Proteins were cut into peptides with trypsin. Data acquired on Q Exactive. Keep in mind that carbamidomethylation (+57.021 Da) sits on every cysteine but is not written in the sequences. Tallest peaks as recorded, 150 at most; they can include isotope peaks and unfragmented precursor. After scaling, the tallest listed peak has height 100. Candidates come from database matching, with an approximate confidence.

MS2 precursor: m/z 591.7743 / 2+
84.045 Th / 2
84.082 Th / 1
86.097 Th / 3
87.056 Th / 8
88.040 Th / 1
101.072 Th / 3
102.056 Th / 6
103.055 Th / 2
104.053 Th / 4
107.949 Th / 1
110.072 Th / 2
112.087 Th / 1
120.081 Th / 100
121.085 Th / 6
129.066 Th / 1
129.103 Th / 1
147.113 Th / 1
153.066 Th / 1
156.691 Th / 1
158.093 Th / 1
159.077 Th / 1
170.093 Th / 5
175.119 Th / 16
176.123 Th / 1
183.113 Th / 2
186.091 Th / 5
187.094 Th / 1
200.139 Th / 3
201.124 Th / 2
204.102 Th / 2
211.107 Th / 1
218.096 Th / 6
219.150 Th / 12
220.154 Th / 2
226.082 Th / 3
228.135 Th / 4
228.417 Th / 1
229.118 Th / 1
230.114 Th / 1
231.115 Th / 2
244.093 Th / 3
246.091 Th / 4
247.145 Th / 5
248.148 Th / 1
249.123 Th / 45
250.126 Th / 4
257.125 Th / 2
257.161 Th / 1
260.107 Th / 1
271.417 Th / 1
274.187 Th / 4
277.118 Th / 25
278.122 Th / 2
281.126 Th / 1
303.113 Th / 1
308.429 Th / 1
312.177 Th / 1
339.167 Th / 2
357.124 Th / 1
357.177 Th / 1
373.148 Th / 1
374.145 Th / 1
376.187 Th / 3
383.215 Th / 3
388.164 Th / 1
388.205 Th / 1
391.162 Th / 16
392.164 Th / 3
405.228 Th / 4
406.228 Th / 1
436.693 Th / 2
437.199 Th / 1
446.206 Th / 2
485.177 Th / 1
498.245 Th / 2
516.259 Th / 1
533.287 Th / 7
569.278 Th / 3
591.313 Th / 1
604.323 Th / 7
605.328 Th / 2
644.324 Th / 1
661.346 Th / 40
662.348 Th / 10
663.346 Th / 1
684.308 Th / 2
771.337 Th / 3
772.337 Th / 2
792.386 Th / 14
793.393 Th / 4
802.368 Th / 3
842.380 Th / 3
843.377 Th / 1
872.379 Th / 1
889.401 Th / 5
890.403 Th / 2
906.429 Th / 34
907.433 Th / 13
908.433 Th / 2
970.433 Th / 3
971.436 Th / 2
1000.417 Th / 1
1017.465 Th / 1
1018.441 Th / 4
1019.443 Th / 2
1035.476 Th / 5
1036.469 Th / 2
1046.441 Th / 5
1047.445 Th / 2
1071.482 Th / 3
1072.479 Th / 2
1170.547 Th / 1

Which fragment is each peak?
| m/z | ion |
|---|---|
| 84.045 | Imm-E-H2O |
| 87.056 | Imm-N |
| 101.072 | Imm-Q |
| 102.056 | Imm-E |
| 104.053 | Imm-M |
| 112.087 | Imm-R-NH3 |
| 120.081 | Imm-F |
| 121.085 | Imm-F isotope |
| 129.066 | internal GA |
| 158.093 | y_1-NH3 |
| 175.119 | y_1 |
| 176.123 | y_1 isotope |
| 218.096 | internal NM-CO |
| 226.082 | internal EN-H2O |
| 231.115 | internal MV |
| 244.093 | internal EN |
| 246.091 | internal NM |
| 249.123 | a_2 |
| 250.126 | a_2 isotope |
| 257.125 | internal GAQ |
| 257.161 | y_2-NH3 |
| 260.107 | internal QM |
| 274.187 | y_2 |
| 277.118 | b_2 |
| 278.122 | b_2 isotope |
| 303.113 | internal NMG |
| 373.148 | b_3-H2O |
| 388.164 | internal MGAQ |
| 388.205 | y_3-NH3 |
| 391.162 | b_3 |
| 392.164 | b_3 isotope |
| 405.228 | y_3 |
| 406.228 | y_3 isotope |
| 516.259 | y_4-NH3 |
| 533.287 | y_4 |
| 604.323 | y_5 |
| 605.328 | y_5 isotope |
| 644.324 | y_6-NH3 |
| 661.346 | y_6 |
| 662.348 | y_6 isotope |
| 663.346 | y_6 2nd isotope |
| 792.386 | y_7 |
| 793.393 | y_7 isotope |
| 889.401 | y_8-NH3 |
| 890.403 | y_8-NH3 isotope |
| 906.429 | y_8 |
| 907.433 | y_8 isotope |
| 908.433 | y_8 2nd isotope |
| 1017.465 | y_9-H2O |
| 1018.441 | y_9-NH3 |
| 1019.443 | y_9-NH3 isotope |
| 1035.476 | y_9 |

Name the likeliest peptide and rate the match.
FENMGAQMVR, secure
Likely also present: FVEVQVTGAASDADAHR, charge 3, m/z 591.62; its peaks: b_2 247.145, y_2 312.177, b_3 376.187, y_3 383.215, y_4 498.245, y_5 569.278, y_6 684.308, y_7 771.337, y_8 842.380, y_10 970.433, y_11 1071.482, y_12 1170.547